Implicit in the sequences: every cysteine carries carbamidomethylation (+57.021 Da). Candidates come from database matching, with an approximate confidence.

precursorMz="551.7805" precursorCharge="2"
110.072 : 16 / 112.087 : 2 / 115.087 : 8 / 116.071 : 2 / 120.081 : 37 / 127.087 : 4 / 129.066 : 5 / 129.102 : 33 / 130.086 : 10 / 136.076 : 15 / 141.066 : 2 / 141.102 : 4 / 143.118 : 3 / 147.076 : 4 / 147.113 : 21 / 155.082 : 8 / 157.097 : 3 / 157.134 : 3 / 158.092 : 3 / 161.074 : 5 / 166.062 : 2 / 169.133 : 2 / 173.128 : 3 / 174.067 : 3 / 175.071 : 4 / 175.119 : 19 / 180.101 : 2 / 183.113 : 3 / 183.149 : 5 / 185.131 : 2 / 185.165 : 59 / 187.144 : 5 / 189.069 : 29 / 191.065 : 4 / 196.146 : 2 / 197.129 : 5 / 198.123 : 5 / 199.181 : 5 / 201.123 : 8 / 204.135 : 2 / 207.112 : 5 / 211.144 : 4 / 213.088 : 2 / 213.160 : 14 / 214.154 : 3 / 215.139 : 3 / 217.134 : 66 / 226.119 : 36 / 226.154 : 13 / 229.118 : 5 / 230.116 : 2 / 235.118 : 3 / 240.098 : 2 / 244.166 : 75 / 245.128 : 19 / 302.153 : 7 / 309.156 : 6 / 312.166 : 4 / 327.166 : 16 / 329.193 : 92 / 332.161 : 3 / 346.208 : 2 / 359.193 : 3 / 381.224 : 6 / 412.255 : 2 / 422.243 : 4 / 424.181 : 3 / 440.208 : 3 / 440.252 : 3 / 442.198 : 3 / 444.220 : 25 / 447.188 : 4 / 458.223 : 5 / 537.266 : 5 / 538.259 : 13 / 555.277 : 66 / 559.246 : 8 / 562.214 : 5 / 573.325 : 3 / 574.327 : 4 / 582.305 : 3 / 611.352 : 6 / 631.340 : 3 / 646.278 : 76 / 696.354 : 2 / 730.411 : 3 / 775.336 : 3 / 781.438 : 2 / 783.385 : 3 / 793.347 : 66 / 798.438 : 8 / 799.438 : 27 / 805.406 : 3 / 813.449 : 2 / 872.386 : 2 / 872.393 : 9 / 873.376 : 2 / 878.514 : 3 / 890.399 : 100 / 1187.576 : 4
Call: VLPFSDDGPR (confident, 99%)
Modified residues: none
Chemical formula: C49H75N13O16
Calculated mass: 1101.5455 Da
Error: +0.9 ppm
Explained intensity: 52%
Bonds covered: 7 of 9
Observed mass: 1101.546 Da
Ion assignments: 112.087: imm. R-NH3, 120.081: imm. F, 127.087: internal GP-CO, 155.082: internal GP, 158.092: y1-NH3, 175.119: y1, 183.149: internal LP-CO, 185.165: a2, 211.144: internal LP, 213.160: b2, 217.134: internal PF-CO, 245.128: internal PF, 312.166: y3-NH3, 329.193: y3, 332.161: internal PFS, 444.220: y4, 447.188: internal PFSD, 559.246: y5, 562.214: internal PFSDD, 646.278: y6, 775.336: y7-H2O, 793.347: y7, 872.393: y8-H2O, 873.376: y8-NH3, 890.399: y8

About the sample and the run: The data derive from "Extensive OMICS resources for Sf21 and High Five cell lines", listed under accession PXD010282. The study's record names Spodoptera frugiperda and Trichoplusia ni. The protease here was trypsin. Peaks come from MaxQuant's processed lists, in which most multiply charged fragments are given as 1+.